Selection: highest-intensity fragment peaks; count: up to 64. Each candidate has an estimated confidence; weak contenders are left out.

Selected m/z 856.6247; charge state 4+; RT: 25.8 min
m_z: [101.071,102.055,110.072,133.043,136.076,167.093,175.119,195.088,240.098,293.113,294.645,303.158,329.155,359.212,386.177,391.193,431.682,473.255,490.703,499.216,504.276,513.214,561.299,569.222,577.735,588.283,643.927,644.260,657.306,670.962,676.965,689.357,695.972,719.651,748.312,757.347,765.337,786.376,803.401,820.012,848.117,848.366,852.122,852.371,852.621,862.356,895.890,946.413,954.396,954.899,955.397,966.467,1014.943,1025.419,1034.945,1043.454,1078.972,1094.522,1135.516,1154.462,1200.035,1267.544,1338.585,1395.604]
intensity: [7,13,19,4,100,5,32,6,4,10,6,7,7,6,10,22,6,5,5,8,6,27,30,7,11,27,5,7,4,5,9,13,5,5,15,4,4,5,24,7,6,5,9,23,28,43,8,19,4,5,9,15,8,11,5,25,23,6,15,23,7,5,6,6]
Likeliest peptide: [+229.1629]-ENDC[+57.0215]NYELAGHTC[+57.0215]NIGTEQYNQGLSER plus a sodium ion in place of a proton (+21.982 Da), site not determined
Assignment confidence: 90%
Protein's organism: Oceanidesulfovibrio marinus; Observed mass: 3422.470 Da
Fragment annotation: y1 = 175.119, y3 = 391.193, y4 = 504.276, y5 = 561.299, y6 = 689.357, y7 = 803.401, y8 = 966.467, y9 = 1094.522, y15++ = 895.890, y16++ = 946.413, y17++ = 1014.943, y17+++ = 676.965, y18++ = 1043.454, y18+++ = 695.972, y19++ = 1078.972, y19+++ = 719.651, y20++ = 1135.516, y20+++ = 757.347, y21++ = 1200.035, b1 = 359.212, b2 = 473.255, b3 = 588.283, b4 = 748.312, b5 = 862.356, b6 = 1025.419, b7 = 1154.462, b8 = 1267.544, b9 = 1338.585, b10 = 1395.604, b14++ = 954.396, y7-NH3 = 786.376, y18-NH3++ = 1034.945, parent-H2O++++ = 852.122, parent-NH3++++ = 852.371, int(GH-CO) = 167.093, int(GH) = 195.088, int(YE) = 293.113, Imm-Q = 101.071, Imm-E = 102.055, Imm-H = 110.072, Imm-C(cam) = 133.043, Imm-Y = 136.076, parent-NH3++++ isotope = 852.621, b14++ isotope = 954.899, b14++ 2nd isotope = 955.397

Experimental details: The biological material was derived from Oceanidesulfovibrio marinus. Conditions of this sample: run type: fraction series; strain: CS1; material: cells. Protein cleavage by trypsin. Run on Q Exactive Plus, fragmented with HCD.